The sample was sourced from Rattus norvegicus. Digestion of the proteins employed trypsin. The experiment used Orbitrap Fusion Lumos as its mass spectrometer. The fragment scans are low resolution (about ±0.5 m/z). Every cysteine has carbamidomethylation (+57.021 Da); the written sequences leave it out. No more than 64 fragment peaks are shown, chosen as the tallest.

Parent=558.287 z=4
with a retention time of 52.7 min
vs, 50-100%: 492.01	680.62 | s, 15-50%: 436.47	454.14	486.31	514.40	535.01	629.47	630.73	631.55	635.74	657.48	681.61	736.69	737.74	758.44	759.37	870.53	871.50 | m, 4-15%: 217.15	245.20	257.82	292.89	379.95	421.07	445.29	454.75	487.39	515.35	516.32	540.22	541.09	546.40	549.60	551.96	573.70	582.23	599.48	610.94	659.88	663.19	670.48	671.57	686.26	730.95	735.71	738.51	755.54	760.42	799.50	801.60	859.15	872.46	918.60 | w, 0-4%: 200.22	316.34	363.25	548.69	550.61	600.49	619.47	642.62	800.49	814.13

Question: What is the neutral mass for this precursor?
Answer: Subtract 1.00728 from the m/z and multiply the result by 4: 2229.119 Da.

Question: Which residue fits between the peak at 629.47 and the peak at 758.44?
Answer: They sit 128.97 apart, and that matches glutamate (E) (residue mass 129.04).

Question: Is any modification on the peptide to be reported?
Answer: Nope.

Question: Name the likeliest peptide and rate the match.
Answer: LHGVRDYAAYNVLEDPELR
Assignment confidence: very high, 99%

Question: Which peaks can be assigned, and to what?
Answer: 514.40 y4 | 257.82 y4^2+ | 629.47 y5 | 758.44 y6 | 436.47 y7^2+ | 659.88 y11^2+ | 630.73 b11^2+ | 680.62 b12^2+ | 454.14 b12^3+ | 801.60 b14^2+ | 859.15 b15^2+ | 546.40 b5-NH3 | 492.01 b13^3+ or b9^2+ | 515.35 y4 isotope | 759.37 y6 isotope

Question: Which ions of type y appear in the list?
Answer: y4, y5, y6, y7 and y11.

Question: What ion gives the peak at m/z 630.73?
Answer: The annotation at m/z 630.73 is b11^2+, which stands for the first 11 residues (LHGVRDYAAYN), charge 2+.